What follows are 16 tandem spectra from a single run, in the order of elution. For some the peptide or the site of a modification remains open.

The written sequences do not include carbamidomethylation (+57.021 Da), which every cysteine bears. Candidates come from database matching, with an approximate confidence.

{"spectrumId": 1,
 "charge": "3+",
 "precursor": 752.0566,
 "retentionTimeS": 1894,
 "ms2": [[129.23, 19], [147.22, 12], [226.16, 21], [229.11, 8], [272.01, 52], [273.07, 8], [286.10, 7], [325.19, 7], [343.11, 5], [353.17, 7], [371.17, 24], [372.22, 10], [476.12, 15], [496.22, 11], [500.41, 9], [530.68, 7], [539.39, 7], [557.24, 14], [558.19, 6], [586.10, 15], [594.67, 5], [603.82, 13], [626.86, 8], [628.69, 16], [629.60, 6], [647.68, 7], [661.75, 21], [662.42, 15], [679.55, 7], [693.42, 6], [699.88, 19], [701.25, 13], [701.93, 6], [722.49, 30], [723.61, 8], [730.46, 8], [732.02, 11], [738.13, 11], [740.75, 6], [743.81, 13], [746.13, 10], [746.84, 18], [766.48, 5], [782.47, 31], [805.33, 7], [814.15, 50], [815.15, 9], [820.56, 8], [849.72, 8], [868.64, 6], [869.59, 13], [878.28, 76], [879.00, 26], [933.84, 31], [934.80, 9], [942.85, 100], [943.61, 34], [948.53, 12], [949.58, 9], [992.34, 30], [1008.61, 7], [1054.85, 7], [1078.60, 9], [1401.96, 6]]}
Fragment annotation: 147.22 = y1 +K; 476.12 = y4 +EAE; 820.56 = y7 +TKD; 948.53 = y9 +GA; 814.15 = y15^2; 849.72 = y16^2 +A; 878.28 = y17^2 +G; 942.85 = y18^2 +E; 628.69 = y18^3; 992.34 = y19^2 +V; 661.75 = y19^3; 272.01 = b2 +(carb)-DL; 371.17 = b3 +V; 500.41 = b4 +E; 557.24 = b5 +G; 1054.85 = b20^2; 353.17 = b3-18; 343.11 = a3; 701.25 = y13^2 or y6-18; 746.13 = precursor-18^3; 558.19 = b5 13C; 949.58 = y9 13C
Proposed peptide: (carb)-DLVEGAPKPVKEGATKDEAEK
Chance of being right: 70%
Other candidates: other - 30%

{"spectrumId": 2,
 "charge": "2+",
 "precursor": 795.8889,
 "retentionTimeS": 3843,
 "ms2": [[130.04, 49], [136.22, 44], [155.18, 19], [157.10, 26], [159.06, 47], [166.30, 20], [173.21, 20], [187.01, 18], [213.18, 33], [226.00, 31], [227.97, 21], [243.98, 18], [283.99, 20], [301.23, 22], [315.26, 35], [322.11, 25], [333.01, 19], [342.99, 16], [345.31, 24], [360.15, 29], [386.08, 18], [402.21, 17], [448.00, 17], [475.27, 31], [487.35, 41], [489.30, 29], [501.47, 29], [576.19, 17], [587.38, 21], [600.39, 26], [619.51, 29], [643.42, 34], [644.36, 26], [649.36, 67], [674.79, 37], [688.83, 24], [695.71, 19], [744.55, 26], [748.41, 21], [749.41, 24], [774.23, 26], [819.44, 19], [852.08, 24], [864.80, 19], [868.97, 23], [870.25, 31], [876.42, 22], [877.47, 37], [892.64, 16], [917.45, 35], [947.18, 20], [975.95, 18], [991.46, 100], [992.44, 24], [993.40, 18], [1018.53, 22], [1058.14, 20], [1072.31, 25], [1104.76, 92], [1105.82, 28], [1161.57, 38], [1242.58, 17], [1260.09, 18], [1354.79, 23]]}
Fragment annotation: 345.31 = y3 +GLR; 489.30 = y5 +GS; 649.36 = y6 +C; 748.41 = y7 +V; 876.42 = y8 +Q; 991.46 = y9 +N(deam); 1104.76 = y10 +L; 1161.57 = y11 +G; 674.79 = y12^2 +W; 173.21 = b2 +AT; 487.35 = b5 +AWG; 600.39 = b6 +L; 157.10 = y1-18; 155.18 = b2-18; 402.21 = a4; 159.06 = imm. W; 992.44 = y9 13C; 1105.82 = y10 13C
Proposed peptide: ATAWGLN(deam)QVCGSGLR
Chance of being right: 55%
Other candidates: ATAWGLNQ(deam)VCGSGLR - 40%

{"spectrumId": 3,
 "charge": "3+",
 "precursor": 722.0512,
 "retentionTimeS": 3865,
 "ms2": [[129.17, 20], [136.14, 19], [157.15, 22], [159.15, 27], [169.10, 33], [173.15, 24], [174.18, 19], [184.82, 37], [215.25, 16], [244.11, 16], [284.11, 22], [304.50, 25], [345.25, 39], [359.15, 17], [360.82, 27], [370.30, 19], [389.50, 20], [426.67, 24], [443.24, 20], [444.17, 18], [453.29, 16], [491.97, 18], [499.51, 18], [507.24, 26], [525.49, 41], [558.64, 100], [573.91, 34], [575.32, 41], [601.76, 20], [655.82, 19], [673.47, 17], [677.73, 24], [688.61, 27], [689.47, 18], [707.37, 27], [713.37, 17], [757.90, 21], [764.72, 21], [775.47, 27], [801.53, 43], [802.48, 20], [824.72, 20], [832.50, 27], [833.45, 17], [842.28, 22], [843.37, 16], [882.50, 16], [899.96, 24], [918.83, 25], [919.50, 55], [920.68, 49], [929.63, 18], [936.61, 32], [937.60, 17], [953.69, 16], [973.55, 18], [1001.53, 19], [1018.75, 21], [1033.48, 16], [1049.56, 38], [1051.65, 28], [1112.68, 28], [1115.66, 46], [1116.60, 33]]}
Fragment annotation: 575.32 = y5; 775.47 = y7 +SI; 832.50 = y8 +G; 919.50 = y9 +S; 1115.66 = y11 +PV; 558.64 = y11^2; 507.24 = b5; 707.37 = b7 +TV; 1049.56 = b10 +N(deam)NL; 525.49 = b10^2; 573.91 = b11^2 +P; 157.15 = y1-18; 1001.53 = y10-17; 833.45 = y8 13C; 1116.60 = y11 13C
Proposed peptide: HGVNVTVN(deam)NLPVSGSIGETLR
Chance of being right: 50%
Other candidates: HGVNVTVNN(deam)LPVSGSIGETLR - 50%

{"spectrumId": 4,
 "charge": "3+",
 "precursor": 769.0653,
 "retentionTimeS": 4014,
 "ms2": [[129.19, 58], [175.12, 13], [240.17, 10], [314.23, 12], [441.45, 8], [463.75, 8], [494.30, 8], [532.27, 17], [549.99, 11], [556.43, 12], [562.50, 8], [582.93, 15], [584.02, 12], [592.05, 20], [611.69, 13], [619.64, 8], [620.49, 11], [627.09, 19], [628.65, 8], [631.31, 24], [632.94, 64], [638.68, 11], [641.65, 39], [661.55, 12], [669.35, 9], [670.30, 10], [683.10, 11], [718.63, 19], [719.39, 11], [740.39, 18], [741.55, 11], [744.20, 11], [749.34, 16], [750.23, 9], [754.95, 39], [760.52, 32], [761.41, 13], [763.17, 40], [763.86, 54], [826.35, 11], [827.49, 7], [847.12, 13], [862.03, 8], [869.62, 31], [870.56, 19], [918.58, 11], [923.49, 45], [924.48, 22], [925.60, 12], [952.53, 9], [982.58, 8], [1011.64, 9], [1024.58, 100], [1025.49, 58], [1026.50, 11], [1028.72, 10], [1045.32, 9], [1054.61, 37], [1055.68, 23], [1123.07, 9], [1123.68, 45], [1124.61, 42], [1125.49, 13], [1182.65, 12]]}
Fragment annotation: 175.12 = y1 +R; 532.27 = y4 +EID; 631.31 = y5 +V; 760.52 = y6 +E; 923.49 = y7 +Y; 1024.58 = y8 +T; 1123.68 = y9 +V; 562.50 = y9^2; 441.45 = b4; 556.43 = b5 +D; 669.35 = b6 +L; 740.39 = b7 +A; 869.62 = b8 +E; 463.75 = b9^2 +G; 1054.61 = b10 +Q; 1182.65 = b11 +K; 592.05 = b11^2; 641.65 = b12^2 +V; 582.93 = b11-18^2; 683.10 = b13-18^2; 763.17 = precursor-18^3; 741.55 = b7 13C; 761.41 = y6 13C; 870.56 = b8 13C; 924.48 = y7 13C; 1025.49 = y8 13C; 1055.68 = b10 13C
Proposed peptide: (carb)-AGLRDLAEGQKVTYEVEIDR
Chance of being right: 55%
Other candidates: other - 45%

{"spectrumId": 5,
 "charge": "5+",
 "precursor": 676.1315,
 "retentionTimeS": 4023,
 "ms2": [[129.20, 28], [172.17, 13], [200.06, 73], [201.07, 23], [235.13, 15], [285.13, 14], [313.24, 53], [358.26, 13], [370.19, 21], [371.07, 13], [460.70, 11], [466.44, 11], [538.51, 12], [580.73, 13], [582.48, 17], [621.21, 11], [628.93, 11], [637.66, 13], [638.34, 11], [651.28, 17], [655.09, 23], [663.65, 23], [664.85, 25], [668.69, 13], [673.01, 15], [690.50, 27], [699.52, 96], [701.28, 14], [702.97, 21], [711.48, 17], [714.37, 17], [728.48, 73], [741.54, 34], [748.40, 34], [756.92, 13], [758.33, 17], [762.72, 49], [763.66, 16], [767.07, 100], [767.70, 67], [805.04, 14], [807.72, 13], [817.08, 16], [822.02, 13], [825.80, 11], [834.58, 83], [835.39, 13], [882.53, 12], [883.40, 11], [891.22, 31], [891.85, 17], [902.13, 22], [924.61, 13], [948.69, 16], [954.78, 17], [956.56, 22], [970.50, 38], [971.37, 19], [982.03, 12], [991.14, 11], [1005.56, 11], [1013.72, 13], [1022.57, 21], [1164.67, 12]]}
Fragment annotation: 741.54 = y6; 582.48 = y10^2; 699.52 = y12^2 +PH; 756.92 = y13^2 +D; 882.53 = y15^2 +NH; 1013.72 = y17^2 +DF; 970.50 = y25^3; 200.06 = b2 +(carb)-GV; 313.24 = b3 +L; 370.19 = b4 +G; 807.72 = b15^2; 767.70 = b21^3; 129.20 = y1-18; 358.26 = y3-18; 172.17 = a2; 285.13 = a3
Proposed peptide: (carb)-GVLGVTDRPNVSIDFNHDPHSSTFHLDQTK
Chance of being right: 40%
Other candidates: other - 60%

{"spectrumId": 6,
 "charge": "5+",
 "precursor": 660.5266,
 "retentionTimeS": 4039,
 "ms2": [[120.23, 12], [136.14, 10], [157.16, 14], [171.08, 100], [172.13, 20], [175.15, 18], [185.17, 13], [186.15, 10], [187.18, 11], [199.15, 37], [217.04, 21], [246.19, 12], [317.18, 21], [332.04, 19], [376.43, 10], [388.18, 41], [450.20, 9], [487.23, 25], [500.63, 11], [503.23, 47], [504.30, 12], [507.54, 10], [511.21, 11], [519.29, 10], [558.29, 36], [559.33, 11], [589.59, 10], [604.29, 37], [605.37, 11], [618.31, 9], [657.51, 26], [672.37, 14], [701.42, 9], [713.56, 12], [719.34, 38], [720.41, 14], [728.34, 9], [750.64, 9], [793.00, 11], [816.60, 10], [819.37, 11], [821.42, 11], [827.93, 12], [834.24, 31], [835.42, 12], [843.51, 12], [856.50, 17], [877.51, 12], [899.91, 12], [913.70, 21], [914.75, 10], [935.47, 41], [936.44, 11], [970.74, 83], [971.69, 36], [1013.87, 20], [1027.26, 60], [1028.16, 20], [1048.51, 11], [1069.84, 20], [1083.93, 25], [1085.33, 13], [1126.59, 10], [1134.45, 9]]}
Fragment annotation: 175.15 = y1 +R; 246.19 = y2 +A; 317.18 = y3 +A; 388.18 = y4 +A; 503.23 = y5 +D; 604.29 = y6 +T; 719.34 = y7 +D; 834.24 = y8 +D; 935.47 = y9 +T; 1048.51 = y10 +I; 1027.26 = y20^2; 199.15 = b2 +VV; 1069.84 = b22^2; 171.08 = a2; 157.16 = y1-18 or b4^2; 504.30 = y5 13C; 605.37 = y6 13C; 720.41 = y7 13C; 835.42 = y8 13C; 936.44 = y9 13C
Proposed peptide: VVGGLDAAIAHIEAN(deam)GSHHTDAIITDDTDAAAR
Chance of being right: 80%
Other candidates: other - 20%

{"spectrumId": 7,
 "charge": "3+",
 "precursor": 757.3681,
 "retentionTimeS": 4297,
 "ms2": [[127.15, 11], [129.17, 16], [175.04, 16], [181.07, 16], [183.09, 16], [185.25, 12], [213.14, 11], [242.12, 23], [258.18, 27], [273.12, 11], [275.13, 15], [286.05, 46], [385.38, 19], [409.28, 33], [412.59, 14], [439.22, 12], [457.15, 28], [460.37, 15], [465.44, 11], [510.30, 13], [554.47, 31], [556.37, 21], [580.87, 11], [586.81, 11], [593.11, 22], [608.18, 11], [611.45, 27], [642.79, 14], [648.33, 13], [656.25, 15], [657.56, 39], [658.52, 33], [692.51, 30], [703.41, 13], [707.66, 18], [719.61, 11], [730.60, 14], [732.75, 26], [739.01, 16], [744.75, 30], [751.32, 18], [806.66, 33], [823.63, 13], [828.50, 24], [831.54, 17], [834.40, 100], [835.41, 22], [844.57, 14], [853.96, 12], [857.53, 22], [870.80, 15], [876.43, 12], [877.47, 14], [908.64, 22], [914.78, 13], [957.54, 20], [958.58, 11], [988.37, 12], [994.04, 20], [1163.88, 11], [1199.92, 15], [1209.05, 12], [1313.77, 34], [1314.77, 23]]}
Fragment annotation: 409.28 = y3 +PHR; 510.30 = y4 +T; 611.45 = y5 +T; 857.53 = y7 +VF; 1313.77 = y11; 657.56 = y11^2; 806.66 = y14^2 +ANI; 286.05 = b3 +N(deam)GI; 385.38 = b4 +V; 844.57 = b8; 957.54 = b9 +I; 642.79 = b12^2 +PTE; 707.66 = b13^2 +E; 258.18 = a3; 958.58 = b9 13C; 1314.77 = y11 13C
Proposed peptide: N(deam)GIVCNANIPTEEVFTTPHR
Chance of being right: 65%
Other candidates: other - 35%

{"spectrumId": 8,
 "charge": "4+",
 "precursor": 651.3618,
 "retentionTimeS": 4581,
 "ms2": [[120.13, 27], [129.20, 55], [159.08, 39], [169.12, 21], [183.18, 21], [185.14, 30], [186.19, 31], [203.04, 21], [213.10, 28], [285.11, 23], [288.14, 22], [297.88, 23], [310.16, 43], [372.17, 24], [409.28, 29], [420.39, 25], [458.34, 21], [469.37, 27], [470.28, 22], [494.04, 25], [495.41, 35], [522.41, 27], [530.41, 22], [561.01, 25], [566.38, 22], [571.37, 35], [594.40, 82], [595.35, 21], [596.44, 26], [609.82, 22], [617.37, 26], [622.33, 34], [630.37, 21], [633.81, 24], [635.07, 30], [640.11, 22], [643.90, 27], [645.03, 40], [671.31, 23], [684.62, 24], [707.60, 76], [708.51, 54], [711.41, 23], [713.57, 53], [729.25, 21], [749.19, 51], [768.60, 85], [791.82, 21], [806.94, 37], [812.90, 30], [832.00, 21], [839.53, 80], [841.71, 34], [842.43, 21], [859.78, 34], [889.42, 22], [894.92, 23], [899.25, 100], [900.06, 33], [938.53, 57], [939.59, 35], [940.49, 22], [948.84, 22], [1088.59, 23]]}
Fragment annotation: 711.41 = y6; 768.60 = y7 +G; 839.53 = y8 +A; 420.39 = y8^2; 938.53 = y9 +V; 713.57 = y14^2; 749.19 = y15^2 +A; 812.90 = y17^2 +GA; 841.71 = y18^2 +G; 899.25 = y19^2 +N(deam); 948.84 = y20^2 +V; 186.19 = b2 +GK; 495.41 = b5 +PIV; 594.40 = b6 +V; 297.88 = b6^2; 707.60 = b7 +L; 129.20 = y1-18; 595.35 = b6 13C; 939.59 = y9 13C
Proposed peptide: GKPIVVLVN(deam)GGAASASEIVAGALQDHK
Chance of being right: 90%
Monoisotopic mass: 2601.4126 Da
Cleavages seen: 13 of 26
Order not fixed by the main ion series: G1-K2, P3-V5, G11-A12, S14-I18, A22-K27

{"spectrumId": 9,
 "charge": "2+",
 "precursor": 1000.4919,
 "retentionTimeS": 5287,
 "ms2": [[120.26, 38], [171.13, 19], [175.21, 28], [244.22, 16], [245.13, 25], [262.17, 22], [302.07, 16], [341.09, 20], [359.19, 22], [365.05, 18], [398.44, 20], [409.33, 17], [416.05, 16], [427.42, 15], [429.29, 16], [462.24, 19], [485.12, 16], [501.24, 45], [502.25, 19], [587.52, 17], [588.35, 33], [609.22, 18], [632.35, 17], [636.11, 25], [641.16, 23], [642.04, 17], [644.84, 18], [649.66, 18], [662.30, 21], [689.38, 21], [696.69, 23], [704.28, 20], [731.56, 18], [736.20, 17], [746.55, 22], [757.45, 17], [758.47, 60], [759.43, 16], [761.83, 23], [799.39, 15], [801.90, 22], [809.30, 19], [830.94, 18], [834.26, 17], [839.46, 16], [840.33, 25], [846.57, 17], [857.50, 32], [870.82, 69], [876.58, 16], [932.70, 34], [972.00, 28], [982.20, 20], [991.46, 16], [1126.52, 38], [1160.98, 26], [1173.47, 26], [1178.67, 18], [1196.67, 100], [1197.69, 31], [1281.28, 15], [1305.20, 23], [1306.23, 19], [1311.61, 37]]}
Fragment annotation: 175.21 = y1 +R; 501.24 = y5; 588.35 = y6 +S; 758.47 = y8 +GL; 857.50 = y9 +V; 1196.67 = y12 +PIE; 1311.61 = y13 +D; 462.24 = b5; 689.38 = b8 +GGL; 839.46 = y9-18; 1178.67 = y12-18; 1126.52 = b12-17; 991.46 = precursor-18^2; 120.26 = imm. F; 759.43 = y8 13C; 1197.69 = y12 13C
Proposed peptide: AAN(deam)GFGGLDPIEVGLSGPGDR
Chance of being right: 85%
Other candidates: other - 15%
Monoisotopic mass: 1998.9647 Da
Cleavages seen: 8 of 20
Order not fixed by the main ion series: A1-F5, G6-L8, P10-E12, G14-L15, G17-D20

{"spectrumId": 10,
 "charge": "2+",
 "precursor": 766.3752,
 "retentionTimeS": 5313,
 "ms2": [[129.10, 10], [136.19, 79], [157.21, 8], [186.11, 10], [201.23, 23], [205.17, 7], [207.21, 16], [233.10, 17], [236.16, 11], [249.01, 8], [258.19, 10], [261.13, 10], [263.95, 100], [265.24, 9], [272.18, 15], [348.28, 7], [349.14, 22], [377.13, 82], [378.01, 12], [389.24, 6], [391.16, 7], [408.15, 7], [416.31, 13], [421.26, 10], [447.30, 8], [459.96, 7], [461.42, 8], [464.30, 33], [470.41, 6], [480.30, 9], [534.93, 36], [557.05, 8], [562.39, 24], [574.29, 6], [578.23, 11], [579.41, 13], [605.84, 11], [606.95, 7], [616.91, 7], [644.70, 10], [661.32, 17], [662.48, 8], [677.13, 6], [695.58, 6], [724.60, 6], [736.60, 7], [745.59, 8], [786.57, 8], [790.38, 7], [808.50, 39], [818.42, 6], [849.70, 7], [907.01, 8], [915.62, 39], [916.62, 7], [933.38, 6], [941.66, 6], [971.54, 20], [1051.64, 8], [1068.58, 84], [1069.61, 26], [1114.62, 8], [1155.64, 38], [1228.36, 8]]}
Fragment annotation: 461.42 = y4; 562.39 = y5 +T; 661.32 = y6 +V; 808.50 = y7 +F; 971.54 = y8 +Y; 1068.58 = y9 +P; 534.93 = y9^2; 1155.64 = y10 +S; 263.95 = b2 +(carb)-GY; 377.13 = b3 +L; 464.30 = b4 +S; 129.10 = y1-18; 258.19 = y2-18; 790.38 = y7-18; 1051.64 = y9-17; 236.16 = a2; 349.14 = a3; 136.19 = imm. Y; 378.01 = b3 13C; 662.48 = y6 13C; 1069.61 = y9 13C
Proposed peptide: (carb)-GYLSPYFVTNAEK
Chance of being right: 85%
Other candidates: other - 15%
Monoisotopic mass: 1530.7355 Da
Cleavages seen: 8 of 12
Order not fixed by the main ion series: G1-Y2, N10-K13

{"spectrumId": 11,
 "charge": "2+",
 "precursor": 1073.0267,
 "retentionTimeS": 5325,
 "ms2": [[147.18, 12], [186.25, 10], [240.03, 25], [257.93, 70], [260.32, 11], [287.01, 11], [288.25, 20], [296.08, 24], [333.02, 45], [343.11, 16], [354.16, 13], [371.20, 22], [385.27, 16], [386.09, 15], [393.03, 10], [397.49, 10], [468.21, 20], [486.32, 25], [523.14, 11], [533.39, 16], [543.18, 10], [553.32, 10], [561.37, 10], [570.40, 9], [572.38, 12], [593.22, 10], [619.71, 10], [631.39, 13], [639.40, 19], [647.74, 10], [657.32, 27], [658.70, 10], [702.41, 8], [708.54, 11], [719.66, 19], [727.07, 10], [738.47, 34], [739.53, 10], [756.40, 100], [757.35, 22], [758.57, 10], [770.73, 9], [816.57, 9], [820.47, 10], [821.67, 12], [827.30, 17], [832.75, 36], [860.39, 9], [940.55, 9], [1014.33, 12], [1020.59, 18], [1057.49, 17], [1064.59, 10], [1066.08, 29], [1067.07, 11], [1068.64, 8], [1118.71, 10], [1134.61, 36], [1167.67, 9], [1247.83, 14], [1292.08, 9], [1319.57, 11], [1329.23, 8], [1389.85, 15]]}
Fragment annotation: 147.18 = y1 +K; 533.39 = y4 +TVW; 820.47 = y7 +TGE; 1020.59 = y9 +AE; 1134.61 = y10 +N; 1247.83 = y11 +L; 1389.85 = y13 +AA; 371.20 = b3 +(fo)-TQL; 486.32 = b4 +D; 543.18 = b5 +G; 657.32 = b6 +N; 756.40 = b7 +V; 827.30 = b8 +A; 702.41 = y6-17; 354.16 = b3-17; 468.21 = b4-18; 639.40 = b6-18; 738.47 = b7-18; 739.53 = b7-18 13C; 757.35 = b7 13C
Proposed peptide: (fo)-TQLDGNVAALNAETGETVWK
Chance of being right: 90%
Monoisotopic mass: 2144.0386 Da
Cleavages seen: 12 of 19
Order not fixed by the main ion series: T1-L3, A12-E13, T14-E16, T17-W19

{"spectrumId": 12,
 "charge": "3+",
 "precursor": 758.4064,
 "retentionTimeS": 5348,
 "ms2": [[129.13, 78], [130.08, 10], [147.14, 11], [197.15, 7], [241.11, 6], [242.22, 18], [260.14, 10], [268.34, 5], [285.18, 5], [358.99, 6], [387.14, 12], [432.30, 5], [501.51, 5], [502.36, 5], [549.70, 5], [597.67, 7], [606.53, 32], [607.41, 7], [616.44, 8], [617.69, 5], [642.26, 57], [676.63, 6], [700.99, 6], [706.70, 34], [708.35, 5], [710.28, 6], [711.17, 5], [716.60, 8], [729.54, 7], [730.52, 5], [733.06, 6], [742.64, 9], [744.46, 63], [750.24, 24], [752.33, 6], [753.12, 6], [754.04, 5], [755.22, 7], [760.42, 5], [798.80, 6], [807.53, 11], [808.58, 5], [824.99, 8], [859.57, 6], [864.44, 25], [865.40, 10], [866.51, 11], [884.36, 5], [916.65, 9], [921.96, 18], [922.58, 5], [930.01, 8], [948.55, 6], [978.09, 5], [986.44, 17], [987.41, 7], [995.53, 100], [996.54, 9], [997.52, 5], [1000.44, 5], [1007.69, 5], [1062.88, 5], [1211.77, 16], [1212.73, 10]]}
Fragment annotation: 147.14 = y1 +K; 260.14 = y2 +L; 501.51 = y4 +QL; 616.44 = y5 +D; 729.54 = y6 +L; 1211.77 = y10; 606.53 = y10^2; 642.26 = y11^2 +A; 750.24 = y13^2 +TD; 807.53 = y14^2 +D; 864.44 = y15^2 +L; 921.96 = y16^2 +D; 706.70 = y18^3 +KF; 285.18 = b2 +(carb)-LK; 432.30 = b3 +F; 1007.69 = b17^2; 242.22 = y2-18; 129.13 = a1 or y1-18; 1212.73 = y10 13C
Proposed peptide: (carb)-LKFDLDTDAPQEKLDQLLK
Chance of being right: 50%
Other candidates: LK(carb)FDLDTDAPQEKLDQLLK - 40%; other - 10%

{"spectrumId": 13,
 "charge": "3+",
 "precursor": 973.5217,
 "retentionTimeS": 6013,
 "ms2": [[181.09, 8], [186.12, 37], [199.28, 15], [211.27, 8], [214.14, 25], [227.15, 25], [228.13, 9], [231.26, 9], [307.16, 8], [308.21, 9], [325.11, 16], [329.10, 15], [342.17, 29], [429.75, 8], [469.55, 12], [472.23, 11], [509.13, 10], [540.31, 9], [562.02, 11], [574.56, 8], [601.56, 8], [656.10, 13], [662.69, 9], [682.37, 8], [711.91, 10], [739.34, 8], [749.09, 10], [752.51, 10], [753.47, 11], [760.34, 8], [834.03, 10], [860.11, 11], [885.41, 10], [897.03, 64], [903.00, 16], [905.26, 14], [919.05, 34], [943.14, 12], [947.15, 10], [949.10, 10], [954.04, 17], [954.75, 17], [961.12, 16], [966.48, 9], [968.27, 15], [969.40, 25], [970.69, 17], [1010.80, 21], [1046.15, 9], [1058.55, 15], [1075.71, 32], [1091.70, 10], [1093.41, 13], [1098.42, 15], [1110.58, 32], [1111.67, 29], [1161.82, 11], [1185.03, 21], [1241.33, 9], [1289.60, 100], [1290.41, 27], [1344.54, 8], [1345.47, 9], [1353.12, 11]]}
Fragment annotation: 1058.55 = y10; 656.10 = y12^2 +HN(deam); 574.56 = y17^3; 954.04 = y20^2 +AGG; 1010.80 = y21^2 +L; 1110.58 = y23^2 +AE; 1289.60 = y26^2 +PLF; 860.11 = y26^3; 1353.12 = y27^2 +Q; 214.14 = b2 +NV; 342.17 = b3 +Q; 325.11 = b3-17; 682.37 = b6-17; 753.47 = b7-17; 186.12 = a2
Proposed peptide: NVQPLFAELAGGGLAVAHN(deam)GNLTNALSIR
Chance of being right: 55%
Other candidates: other - 45%

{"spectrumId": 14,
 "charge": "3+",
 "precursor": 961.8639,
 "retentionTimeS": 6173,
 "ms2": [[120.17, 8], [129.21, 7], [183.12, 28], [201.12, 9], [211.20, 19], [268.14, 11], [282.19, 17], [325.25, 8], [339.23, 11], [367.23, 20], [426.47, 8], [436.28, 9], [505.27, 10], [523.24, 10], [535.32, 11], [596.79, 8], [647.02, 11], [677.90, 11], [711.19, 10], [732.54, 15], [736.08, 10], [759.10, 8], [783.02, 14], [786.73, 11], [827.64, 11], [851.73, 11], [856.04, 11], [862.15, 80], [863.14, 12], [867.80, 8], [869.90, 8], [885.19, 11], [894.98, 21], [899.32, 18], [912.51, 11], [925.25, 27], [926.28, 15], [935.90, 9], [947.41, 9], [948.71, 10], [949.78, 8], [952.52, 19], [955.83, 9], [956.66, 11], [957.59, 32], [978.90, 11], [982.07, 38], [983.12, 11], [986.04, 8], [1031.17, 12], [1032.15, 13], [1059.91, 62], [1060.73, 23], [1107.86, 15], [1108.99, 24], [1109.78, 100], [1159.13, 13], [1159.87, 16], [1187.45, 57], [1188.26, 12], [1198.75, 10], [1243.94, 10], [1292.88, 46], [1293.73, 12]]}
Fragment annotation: 732.54 = y7; 982.07 = y18^2; 1059.91 = y20^2 +GV; 1109.78 = y21^2 +V; 1159.13 = y22^2 +V; 1187.45 = y23^2 +G; 1292.88 = y25^2 +PL; 862.15 = y25^3; 201.12 = b2 +IS; 129.21 = y1-18; 183.12 = b2-18; 282.19 = b3-18; 120.17 = imm. F
Proposed peptide: ISVPLGVVGVIFESRPN(deam)VTADAGALCLK
Chance of being right: 65%
Other candidates: other - 35%

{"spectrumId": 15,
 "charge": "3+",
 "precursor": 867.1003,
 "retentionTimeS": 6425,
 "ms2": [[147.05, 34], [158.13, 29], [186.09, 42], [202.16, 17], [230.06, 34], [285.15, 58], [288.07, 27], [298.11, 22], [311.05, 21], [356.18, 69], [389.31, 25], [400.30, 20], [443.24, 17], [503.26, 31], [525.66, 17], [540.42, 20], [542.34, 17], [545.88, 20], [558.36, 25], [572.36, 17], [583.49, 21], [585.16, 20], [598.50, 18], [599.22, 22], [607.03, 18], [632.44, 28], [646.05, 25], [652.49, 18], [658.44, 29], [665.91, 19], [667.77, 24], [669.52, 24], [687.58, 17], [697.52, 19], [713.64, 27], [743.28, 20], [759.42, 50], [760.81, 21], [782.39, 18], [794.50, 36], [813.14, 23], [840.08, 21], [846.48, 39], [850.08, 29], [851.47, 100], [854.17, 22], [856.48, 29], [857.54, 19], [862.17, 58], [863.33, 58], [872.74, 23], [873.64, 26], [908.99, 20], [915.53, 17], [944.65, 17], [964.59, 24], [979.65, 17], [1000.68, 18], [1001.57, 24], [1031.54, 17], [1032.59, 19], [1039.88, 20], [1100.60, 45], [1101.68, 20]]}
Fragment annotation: 288.07 = y2 +LR; 389.31 = y3 +T; 759.42 = y6 +QEL; 1100.60 = y9 +DIL; 400.30 = b5; 558.36 = b7 +GT; 1031.54 = b12; 158.13 = y1-17; 311.05 = b4-18; 230.06 = a3; 1101.68 = y9 13C
Proposed peptide: ADAAAGTESGEAPAEVADILQELTLR via the M+1 peak
Chance of being right: 40%
Other candidates: other - 60%

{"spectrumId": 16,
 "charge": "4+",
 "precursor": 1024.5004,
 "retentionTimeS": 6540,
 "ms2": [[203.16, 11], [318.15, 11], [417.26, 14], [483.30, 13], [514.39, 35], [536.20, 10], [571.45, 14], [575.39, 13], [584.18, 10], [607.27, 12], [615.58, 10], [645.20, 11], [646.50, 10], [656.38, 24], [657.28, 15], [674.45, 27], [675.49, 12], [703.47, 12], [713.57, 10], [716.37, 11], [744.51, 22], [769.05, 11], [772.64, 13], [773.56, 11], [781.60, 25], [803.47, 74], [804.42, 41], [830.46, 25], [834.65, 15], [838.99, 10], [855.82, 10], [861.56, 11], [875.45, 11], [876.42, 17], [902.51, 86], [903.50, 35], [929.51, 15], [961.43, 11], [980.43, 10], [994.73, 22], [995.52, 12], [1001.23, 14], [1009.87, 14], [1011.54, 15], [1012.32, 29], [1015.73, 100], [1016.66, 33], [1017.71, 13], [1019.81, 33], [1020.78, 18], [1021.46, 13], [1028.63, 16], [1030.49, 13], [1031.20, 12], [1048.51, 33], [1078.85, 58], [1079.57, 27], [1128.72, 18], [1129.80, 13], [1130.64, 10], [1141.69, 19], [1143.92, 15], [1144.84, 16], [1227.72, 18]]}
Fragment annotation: 536.20 = y4; 607.27 = y5 +A; 803.47 = y7 +PV; 902.51 = y8 +V; 1015.73 = y9 +I; 1128.72 = y10 +L; 1227.72 = y11 +V; 1078.85 = y20^2; 203.16 = b2 +TT; 318.15 = b3 +D; 417.26 = b4 +V; 575.39 = b6 +TG; 674.45 = b7 +V; 1048.51 = b10 +CTL; 656.38 = b7-18; 1030.49 = b10-18 or y19^2; 1019.81 = precursor-18^4; 675.49 = b7 13C; 804.42 = y7 13C; 903.50 = y8 13C; 1016.66 = y9 13C; 1129.80 = y10 13C
Proposed peptide: TTDVTGVCTLPEGTEM(ox)VMPGDNVTMDVVLIVPVAMEEK via the M+1 peak
Chance of being right: 35%
Other candidates: TTDVTGVCTLPEGTEMVMPGDNVTM(ox)DVVLIVPVAMEEK via the M+1 peak - 25%; TTDVTGVCTLPEGTEMVM(ox)PGDNVTMDVVLIVPVAMEEK via the M+1 peak - 25%; TTDVTGVCTLPEGTEM(ox)VMPGDN(deam)VTMDVVLIVPVAMEEK - 5%

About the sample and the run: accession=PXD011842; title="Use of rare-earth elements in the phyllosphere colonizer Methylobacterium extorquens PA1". Source species: Methylorubrum extorquens PA1. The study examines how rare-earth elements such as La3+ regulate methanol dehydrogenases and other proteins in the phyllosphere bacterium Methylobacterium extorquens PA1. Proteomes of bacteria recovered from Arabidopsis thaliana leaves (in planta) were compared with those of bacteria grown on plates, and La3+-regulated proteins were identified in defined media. Sample details: strain: PA1; material: bacterial cells. Digestion of the proteins employed trypsin. Fragmentation was carried out by HCD, with Orbitrap Fusion as the instrument. The fragment scans are low resolution (about ±0.5 m/z).